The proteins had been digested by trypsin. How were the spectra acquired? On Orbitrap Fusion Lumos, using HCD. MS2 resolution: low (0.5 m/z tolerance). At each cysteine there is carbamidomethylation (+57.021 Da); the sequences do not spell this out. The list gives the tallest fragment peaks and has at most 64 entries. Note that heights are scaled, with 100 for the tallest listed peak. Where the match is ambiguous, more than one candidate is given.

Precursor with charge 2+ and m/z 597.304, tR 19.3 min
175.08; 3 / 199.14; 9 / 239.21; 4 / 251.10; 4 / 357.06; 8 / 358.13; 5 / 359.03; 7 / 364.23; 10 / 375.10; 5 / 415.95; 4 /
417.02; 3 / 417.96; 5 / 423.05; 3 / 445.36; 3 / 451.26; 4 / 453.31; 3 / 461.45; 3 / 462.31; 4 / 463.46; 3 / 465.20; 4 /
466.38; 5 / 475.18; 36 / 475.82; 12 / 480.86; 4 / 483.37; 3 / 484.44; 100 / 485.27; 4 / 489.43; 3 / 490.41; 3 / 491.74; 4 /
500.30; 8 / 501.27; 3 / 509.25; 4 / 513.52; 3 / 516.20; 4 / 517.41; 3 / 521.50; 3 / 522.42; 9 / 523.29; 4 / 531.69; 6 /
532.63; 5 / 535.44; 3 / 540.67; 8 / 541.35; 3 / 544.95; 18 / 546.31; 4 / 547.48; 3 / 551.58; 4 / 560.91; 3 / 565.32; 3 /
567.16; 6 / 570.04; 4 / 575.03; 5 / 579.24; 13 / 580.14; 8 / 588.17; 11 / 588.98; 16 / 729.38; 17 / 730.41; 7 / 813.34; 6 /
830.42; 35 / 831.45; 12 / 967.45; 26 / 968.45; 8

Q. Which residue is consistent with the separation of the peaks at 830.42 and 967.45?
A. Here the gap is 137.03, a match for histidine (H) with its residue mass of 137.06.

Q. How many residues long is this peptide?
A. Number of residues: 10.

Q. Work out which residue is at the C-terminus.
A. The residue is arginine (R).

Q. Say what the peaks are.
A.
175.08 y1 +R
500.30 y4 +THS
729.38 y6 +ND
830.42 y7 +T
967.45 y8 +H
484.44 y8(2+)
540.67 y9(2+) +I
364.23 b3 +IIH
579.24 b5 +TN
813.34 y7-17
475.18 y8-18(2+)
199.14 a2
588.17 prec-18(2+)
501.27 y4 M+1
730.41 y6 M+1
831.45 y7 M+1
968.45 y8 M+1

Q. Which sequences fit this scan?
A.
1. IIHTNDTHSR (secure)